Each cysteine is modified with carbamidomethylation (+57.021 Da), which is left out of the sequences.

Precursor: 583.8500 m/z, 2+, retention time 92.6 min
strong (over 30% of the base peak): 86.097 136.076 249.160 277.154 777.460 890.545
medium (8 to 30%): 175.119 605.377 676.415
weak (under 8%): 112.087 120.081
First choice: YLLTAALVFR (prob. 99%)
Chemical formula: C57H91N13O13
Theoretical neutral mass: 1165.6859 Da
Backbone bonds with an ion: 5 of 9
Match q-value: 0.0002
Measured neutral mass: 1165.685 Da
Order not shown by the fragments: Y1-L2, A6-F9
What each peak is:
| m/z | ion |
|---|---|
| 175.12 | y1 |
| 605.38 | y5 |
| 676.42 | y6 |
| 777.46 | y7 |
| 890.55 | y8 |
| 277.15 | b2 |
| 249.16 | a2 |
| 86.10 | imm(L/I) |
| 112.09 | imm(R-NH3) |
| 120.08 | imm(F) |
| 136.08 | imm(Y) |

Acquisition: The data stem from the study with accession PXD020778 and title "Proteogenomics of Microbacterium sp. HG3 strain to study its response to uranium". The sample analysed here came from Microbacterium sp. The sample: strain: HG3. Digest: trypsin. These spectra were measured on Q Exactive HF.